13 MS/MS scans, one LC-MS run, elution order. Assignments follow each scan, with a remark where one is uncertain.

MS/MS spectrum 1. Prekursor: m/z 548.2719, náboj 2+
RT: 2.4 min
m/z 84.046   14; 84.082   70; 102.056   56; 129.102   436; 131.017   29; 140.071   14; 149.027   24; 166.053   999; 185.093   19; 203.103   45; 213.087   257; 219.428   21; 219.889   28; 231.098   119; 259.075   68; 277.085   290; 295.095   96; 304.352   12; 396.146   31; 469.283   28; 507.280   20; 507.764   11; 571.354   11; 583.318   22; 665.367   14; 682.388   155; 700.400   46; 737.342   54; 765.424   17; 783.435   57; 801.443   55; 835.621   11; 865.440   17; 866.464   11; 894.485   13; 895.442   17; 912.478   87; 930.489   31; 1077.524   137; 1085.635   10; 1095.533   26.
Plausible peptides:
1) ETKKNVTEM[+15.9949] (prob. 90%)
Chemical formula: C44H78N12O18S | Precursor mass error: +1.3 ppm | Matched intensity: 73%
Annotation:
m/z 166.053: y(1) +M[+15.9949]
m/z 295.095: y(2) +E
m/z 396.146: y(3) +T
m/z 737.342: y(6) +KNV
m/z 865.440: y(7) +K
m/z 231.098: b(2) +ET
m/z 700.400: b(6)
m/z 801.443: b(7) +T
m/z 930.489: b(8) +E
m/z 277.085: y(2)-H2O
m/z 213.087: b(2)-H2O
m/z 469.283: b(4)-H2O
m/z 583.318: b(5)-H2O
m/z 682.388: b(6)-H2O
m/z 783.435: b(7)-H2O
m/z 912.478: b(8)-H2O
m/z 102.056: a(1)
m/z 203.103: a(2)
m/z 1095.533: prec
m/z 84.046: E-H2O immonium
m/z 84.082: K-NH3 immonium

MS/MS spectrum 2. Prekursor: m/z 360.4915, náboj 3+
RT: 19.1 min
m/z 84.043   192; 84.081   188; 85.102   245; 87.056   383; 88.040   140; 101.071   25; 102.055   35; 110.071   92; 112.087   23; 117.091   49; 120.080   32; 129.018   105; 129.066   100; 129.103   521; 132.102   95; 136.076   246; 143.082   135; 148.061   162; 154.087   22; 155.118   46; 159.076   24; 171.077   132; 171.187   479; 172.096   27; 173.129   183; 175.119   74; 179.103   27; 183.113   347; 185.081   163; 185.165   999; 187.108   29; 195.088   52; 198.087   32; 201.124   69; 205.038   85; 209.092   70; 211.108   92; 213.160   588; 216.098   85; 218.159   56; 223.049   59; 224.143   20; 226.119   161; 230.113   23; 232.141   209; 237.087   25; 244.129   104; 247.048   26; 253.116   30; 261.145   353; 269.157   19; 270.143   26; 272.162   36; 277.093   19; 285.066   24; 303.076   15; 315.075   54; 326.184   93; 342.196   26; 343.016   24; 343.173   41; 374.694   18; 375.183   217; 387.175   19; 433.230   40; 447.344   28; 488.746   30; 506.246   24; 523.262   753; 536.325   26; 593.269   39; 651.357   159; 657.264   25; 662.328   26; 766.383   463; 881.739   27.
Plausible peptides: no reliable match

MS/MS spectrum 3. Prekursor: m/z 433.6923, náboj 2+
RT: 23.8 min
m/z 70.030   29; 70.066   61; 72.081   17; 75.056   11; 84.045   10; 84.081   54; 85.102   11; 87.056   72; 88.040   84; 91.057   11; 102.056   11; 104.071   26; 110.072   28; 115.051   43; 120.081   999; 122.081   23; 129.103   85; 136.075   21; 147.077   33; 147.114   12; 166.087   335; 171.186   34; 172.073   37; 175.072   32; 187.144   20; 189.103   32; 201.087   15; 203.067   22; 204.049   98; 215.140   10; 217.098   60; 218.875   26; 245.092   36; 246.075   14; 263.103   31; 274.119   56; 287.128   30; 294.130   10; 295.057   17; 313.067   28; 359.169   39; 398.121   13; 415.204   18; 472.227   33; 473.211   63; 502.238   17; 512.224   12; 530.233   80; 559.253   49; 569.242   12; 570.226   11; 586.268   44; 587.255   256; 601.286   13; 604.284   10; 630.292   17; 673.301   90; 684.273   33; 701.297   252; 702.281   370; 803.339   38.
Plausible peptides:
1) DSRGGGGNF (prob. 90%)
Chemical formula: C34H51N13O14 | Precursor mass error: +2.5 ppm | Matched intensity: 62%
Annotation:
m/z 166.087: y(1) +F
m/z 203.067: b(2) +DS
m/z 359.169: b(3) +R
m/z 473.211: b(5) +GG
m/z 530.233: b(6) +G
m/z 587.255: b(7) +G
m/z 294.130: b(7)++
m/z 701.297: b(8) +N
m/z 263.103: y(2)-NH3
m/z 512.224: b(6)-H2O
m/z 569.242: b(7)-H2O
m/z 570.226: b(7)-NH3
m/z 684.273: b(8)-NH3
m/z 88.040: a(1)
m/z 175.072: a(2)
m/z 502.238: a(6)
m/z 673.301: a(8)
m/z 115.051: internal-GG
m/z 172.073: internal-GN
m/z 87.056: N immonium
m/z 120.081: F immonium

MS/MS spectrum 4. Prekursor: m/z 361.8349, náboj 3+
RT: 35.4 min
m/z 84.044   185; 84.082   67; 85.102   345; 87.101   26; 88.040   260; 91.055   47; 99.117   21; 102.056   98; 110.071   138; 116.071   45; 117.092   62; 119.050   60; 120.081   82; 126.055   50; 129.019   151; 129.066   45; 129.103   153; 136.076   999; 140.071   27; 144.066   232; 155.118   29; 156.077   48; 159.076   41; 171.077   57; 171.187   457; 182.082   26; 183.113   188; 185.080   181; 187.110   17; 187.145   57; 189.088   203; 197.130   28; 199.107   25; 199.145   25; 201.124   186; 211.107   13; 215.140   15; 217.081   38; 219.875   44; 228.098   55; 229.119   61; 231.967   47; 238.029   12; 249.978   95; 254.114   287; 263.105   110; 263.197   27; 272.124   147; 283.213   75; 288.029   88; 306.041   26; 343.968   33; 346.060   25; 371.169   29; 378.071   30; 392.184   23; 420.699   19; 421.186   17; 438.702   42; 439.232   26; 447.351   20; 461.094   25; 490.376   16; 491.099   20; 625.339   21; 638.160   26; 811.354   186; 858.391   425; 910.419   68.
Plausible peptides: unidentified

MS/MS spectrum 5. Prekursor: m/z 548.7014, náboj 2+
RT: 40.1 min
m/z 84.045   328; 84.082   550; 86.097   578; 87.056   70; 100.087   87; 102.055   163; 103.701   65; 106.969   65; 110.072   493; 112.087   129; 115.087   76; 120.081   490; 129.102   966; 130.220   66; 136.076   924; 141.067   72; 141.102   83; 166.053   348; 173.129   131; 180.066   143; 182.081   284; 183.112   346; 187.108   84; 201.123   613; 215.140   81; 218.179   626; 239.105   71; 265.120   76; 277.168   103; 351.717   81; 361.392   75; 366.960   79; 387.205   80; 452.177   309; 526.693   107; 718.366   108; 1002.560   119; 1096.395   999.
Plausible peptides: unidentified

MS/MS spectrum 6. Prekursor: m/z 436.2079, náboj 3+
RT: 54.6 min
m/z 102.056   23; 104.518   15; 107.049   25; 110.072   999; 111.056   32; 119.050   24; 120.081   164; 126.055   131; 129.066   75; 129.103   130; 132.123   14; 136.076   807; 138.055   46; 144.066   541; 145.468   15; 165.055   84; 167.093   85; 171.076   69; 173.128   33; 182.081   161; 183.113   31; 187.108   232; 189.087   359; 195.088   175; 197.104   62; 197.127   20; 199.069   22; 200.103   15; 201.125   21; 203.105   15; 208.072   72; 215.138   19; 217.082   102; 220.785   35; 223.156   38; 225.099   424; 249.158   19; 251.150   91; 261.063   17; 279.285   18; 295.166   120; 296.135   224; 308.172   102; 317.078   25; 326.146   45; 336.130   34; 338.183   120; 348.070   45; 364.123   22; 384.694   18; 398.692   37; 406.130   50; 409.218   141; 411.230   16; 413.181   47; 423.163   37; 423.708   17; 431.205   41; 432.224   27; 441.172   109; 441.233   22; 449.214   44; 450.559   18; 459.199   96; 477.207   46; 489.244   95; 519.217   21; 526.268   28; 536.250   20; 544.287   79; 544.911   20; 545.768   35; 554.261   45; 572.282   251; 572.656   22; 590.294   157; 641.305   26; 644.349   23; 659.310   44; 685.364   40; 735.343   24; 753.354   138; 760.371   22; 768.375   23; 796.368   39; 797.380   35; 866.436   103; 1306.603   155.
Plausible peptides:
1) DTSHIYTGHIY (prob. 99%)
Chemical formula: C59H83N15O19 | Precursor mass error: +2.2 ppm | Matched intensity: 65%
Annotation:
m/z 182.081: y(1) +Y
m/z 295.166: y(2) +I
m/z 432.224: y(3) +H
m/z 489.244: y(4) +G
m/z 590.294: y(5) +T
m/z 753.354: y(6) +Y
m/z 866.436: y(7) +I
m/z 545.768: y(9)++ +SH
m/z 217.082: b(2) +DT
m/z 441.172: b(4) +SH
m/z 554.261: b(5) +I
m/z 572.282: y(5)-H2O
m/z 735.343: y(6)-H2O
m/z 199.069: b(2)-H2O
m/z 423.163: b(4)-H2O
m/z 536.250: b(5)-H2O
m/z 189.087: a(2)
m/z 1306.603: prec
m/z 167.093: internal-GH-CO
m/z 195.088: internal-GH
m/z 197.104: internal-SH-CO
m/z 223.156: internal-HI-CO
m/z 225.099: internal-SH
m/z 251.150: internal-HI
m/z 296.135: internal-TGH
m/z 308.172: internal-GHI
m/z 326.146: internal-TSH
m/z 338.183: internal-SHI
m/z 409.218: internal-TGHI
m/z 459.199: internal-YTGH
m/z 110.072: H immonium
m/z 136.076: Y immonium

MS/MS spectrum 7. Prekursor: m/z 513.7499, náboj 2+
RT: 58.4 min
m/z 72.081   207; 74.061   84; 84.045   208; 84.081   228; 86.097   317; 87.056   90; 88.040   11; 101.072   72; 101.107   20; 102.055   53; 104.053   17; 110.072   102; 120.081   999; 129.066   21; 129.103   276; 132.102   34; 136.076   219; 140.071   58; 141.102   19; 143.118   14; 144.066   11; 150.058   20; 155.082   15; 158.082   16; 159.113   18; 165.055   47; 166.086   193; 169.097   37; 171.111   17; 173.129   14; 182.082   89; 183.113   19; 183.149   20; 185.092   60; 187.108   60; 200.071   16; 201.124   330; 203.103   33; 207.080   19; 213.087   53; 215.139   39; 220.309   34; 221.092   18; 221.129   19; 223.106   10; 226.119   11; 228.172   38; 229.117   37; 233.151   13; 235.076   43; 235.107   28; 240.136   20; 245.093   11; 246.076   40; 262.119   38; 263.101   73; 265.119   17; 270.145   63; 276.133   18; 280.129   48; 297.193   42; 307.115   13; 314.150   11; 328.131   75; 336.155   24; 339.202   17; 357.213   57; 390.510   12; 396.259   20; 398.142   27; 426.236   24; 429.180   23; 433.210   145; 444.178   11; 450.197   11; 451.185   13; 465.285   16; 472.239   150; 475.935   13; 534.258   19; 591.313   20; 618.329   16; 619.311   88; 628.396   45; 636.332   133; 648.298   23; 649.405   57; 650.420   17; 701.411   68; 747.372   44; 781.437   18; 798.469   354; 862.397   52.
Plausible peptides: not identified

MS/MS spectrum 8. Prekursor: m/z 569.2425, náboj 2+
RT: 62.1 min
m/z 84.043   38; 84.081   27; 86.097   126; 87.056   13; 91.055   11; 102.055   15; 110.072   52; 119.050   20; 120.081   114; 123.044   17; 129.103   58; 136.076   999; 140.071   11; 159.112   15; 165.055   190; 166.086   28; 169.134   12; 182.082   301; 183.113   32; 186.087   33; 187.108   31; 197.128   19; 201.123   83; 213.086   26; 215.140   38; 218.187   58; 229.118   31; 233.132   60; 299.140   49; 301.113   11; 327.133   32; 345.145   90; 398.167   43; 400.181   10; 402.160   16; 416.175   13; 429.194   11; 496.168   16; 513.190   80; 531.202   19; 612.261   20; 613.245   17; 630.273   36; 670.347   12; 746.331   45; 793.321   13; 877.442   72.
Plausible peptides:
1) ETNADVYYY (prob. 98%)
Chemical formula: C52H68N10O19 | Precursor mass error: +3.7 ppm | Matched intensity: 60%
Annotation:
m/z 182.082: y(1) +Y
m/z 345.145: b(3) +ETN
m/z 416.175: b(4) +A
m/z 531.202: b(5) +D
m/z 630.273: b(6) +V
m/z 793.321: b(7) +Y
m/z 213.086: b(2)-H2O
m/z 327.133: b(3)-H2O
m/z 398.167: b(4)-H2O
m/z 513.190: b(5)-H2O
m/z 612.261: b(6)-H2O
m/z 613.245: b(6)-NH3
m/z 102.055: a(1)
m/z 186.087: internal-NA
m/z 301.113: internal-NAD
m/z 400.181: internal-NADV
m/z 402.160: internal-TNAD
m/z 84.043: E-H2O immonium
m/z 87.056: N immonium
m/z 136.076: Y immonium

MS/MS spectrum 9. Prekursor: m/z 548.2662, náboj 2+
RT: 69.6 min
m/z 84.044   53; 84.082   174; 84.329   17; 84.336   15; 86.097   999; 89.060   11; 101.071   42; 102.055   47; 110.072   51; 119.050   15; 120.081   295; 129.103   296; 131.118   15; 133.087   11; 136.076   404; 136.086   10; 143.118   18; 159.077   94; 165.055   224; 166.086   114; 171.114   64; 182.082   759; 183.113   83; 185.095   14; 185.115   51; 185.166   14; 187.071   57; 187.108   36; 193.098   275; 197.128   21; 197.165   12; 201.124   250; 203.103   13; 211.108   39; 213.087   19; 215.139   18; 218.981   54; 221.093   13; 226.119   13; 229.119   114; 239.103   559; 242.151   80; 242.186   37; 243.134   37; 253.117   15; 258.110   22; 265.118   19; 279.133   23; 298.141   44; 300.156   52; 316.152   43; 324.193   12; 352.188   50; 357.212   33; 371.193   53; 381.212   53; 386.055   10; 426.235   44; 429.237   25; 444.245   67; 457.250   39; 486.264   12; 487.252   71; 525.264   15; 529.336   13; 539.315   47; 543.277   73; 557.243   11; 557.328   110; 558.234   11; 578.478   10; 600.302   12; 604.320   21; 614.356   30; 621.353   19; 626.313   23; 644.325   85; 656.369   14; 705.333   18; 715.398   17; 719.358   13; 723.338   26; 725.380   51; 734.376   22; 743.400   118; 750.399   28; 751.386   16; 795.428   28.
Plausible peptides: no confident match

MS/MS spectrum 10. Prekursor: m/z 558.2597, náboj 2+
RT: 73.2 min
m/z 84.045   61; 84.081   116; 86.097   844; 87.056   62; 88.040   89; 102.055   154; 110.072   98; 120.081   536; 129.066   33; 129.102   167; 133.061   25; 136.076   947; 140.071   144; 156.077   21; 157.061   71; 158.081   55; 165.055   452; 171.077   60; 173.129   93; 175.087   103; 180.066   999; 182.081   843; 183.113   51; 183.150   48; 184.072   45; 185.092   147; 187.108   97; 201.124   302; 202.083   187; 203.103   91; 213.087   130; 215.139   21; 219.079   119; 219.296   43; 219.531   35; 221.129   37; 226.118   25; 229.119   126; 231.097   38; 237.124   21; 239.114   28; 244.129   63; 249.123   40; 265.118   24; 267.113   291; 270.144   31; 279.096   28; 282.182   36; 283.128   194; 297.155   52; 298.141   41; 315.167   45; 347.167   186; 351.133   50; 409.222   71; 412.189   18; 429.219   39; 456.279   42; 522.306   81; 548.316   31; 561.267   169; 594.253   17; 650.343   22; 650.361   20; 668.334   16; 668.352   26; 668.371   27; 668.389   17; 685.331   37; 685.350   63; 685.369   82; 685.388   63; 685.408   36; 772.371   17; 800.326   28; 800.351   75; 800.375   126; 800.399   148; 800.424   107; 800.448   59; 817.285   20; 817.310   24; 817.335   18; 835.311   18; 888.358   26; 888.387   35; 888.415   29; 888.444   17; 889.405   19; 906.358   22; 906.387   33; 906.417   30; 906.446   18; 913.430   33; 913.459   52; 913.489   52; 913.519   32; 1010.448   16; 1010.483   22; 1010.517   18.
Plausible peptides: unknown

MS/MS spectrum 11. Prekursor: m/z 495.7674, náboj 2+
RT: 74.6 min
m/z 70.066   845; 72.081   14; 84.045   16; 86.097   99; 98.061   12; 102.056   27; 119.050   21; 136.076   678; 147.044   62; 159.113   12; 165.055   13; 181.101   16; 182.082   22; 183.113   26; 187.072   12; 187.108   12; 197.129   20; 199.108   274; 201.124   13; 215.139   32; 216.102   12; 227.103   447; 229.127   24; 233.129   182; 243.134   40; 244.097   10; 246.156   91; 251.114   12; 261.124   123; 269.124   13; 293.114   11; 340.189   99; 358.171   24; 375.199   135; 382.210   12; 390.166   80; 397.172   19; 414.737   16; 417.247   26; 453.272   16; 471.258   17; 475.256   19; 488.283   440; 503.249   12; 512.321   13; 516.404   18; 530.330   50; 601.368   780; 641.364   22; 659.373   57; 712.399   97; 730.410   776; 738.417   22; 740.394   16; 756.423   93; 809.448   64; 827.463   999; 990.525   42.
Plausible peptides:
1) YPEIIERA (prob. 95%)
Chemical formula: C45H71N11O14 | Precursor mass error: +2.1 ppm | Matched intensity: 91%
Annotation:
m/z 246.156: y(2) +RA
m/z 375.199: y(3) +E
m/z 488.283: y(4) +I
m/z 601.368: y(5) +I
m/z 730.410: y(6) +E
m/z 827.463: y(7) +P
m/z 261.124: b(2) +YP
m/z 390.166: b(3) +E
m/z 503.249: b(4) +I
m/z 229.127: y(2)-NH3
m/z 358.171: y(3)-NH3
m/z 471.258: y(4)-NH3
m/z 712.399: y(6)-H2O
m/z 809.448: y(7)-H2O
m/z 233.129: a(2)
m/z 475.256: a(4)
m/z 990.525: prec
m/z 199.108: internal-PE-CO
m/z 215.139: internal-EI-CO
m/z 227.103: internal-PE
m/z 243.134: internal-EI
m/z 340.189: internal-PEI
m/z 453.272: internal-PEII
m/z 512.321: internal-IIER
m/z 738.417: internal-PEIIER
m/z 70.066: P immonium
m/z 84.045: E-H2O immonium
m/z 86.097: L/I immonium
m/z 102.056: E immonium
m/z 136.076: Y immonium

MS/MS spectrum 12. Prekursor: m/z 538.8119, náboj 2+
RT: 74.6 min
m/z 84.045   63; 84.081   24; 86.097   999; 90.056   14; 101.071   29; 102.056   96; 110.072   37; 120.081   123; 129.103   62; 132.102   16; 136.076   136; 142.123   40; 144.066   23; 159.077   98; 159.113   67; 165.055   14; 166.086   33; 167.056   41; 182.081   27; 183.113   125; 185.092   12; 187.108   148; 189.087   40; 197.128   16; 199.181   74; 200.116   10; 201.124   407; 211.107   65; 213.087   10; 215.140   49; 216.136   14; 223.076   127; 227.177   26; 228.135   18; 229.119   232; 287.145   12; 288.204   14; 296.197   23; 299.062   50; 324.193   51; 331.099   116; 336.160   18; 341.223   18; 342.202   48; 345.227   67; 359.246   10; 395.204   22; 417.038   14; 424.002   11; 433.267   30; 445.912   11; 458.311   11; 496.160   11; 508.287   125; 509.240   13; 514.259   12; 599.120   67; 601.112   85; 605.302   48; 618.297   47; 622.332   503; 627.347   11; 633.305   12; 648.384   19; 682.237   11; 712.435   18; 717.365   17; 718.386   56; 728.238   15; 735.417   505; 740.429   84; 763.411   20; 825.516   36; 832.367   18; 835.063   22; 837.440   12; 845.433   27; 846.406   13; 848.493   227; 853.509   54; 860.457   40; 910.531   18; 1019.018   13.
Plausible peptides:
1) EVILNYGRL (prob. 99%)
Chemical formula: C49H81N13O14 | Precursor mass error: +6.2 ppm | Matched intensity: 63%
Annotation:
m/z 132.102: y(1) +L
m/z 288.204: y(2) +R
m/z 345.227: y(3) +G
m/z 508.287: y(4) +Y
m/z 622.332: y(5) +N
m/z 735.417: y(6) +L
m/z 848.493: y(7) +I
m/z 229.119: b(2) +EV
m/z 342.202: b(3) +I
m/z 605.302: y(5)-NH3
m/z 718.386: y(6)-NH3
m/z 211.107: b(2)-H2O
m/z 324.193: b(3)-H2O
m/z 102.056: a(1)
m/z 201.124: a(2)
m/z 199.181: internal-IL-CO
m/z 227.177: internal-IL
m/z 228.135: internal-LN
m/z 84.045: E-H2O immonium
m/z 86.097: L/I immonium
m/z 136.076: Y immonium

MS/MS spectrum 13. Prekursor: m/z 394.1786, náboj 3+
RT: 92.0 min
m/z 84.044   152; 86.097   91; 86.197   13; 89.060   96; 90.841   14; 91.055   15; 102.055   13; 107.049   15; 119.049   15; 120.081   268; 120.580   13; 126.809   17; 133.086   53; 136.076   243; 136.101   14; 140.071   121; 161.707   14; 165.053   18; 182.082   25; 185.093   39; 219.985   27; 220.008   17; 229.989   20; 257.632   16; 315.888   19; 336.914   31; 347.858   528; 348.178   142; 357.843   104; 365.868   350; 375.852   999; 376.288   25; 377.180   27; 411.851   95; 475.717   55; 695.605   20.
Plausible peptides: no reliable match

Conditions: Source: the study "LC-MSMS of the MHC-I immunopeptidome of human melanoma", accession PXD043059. Sampled organism(s): Homo sapiens. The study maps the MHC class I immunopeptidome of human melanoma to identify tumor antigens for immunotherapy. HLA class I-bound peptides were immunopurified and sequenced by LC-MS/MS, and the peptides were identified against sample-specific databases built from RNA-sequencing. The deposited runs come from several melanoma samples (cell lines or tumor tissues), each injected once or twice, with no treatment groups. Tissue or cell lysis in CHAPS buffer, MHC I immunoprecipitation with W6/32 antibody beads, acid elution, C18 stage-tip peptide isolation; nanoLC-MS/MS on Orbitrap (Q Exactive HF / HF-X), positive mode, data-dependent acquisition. The sample: extract: MHC class I immunoprecipitated peptides. Protease: none.